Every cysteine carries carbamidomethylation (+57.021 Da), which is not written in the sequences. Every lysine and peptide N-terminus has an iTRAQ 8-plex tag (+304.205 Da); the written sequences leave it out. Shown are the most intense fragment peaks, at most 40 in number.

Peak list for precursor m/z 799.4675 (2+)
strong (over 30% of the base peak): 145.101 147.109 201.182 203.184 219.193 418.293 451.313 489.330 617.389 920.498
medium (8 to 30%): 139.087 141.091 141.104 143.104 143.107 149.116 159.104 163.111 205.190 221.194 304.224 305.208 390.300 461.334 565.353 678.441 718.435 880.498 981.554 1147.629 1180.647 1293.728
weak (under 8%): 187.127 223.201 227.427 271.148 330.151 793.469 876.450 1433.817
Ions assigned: 451.313 -> y1 | 565.353 -> y2 | 678.441 -> y3 | 793.469 -> y4 | 880.498 -> y5 | 981.554 -> y6 | 1180.647 -> y8 | 418.293 -> b1 | 489.330 -> b2 | 617.389 -> b3 | 718.435 -> b4 | 920.498 -> b6 | 1147.629 -> b8 | 390.300 -> a1 | 461.334 -> a2 | 305.208 -> cleaved tag
Likeliest peptide: LAQTSDINK (secure)
PTMs: only the fixed ones | Molecular formula: C55[13C]14H120N18[15N]2O22 | Monoisotopic mass: 1596.9296 Da | Cleavages seen: 8 of 8 | Precursor neutral mass: 1596.920 Da

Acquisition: The specimen is from Capra hircus. Proteins were digested with trypsin. Acquired on Q Exactive HF.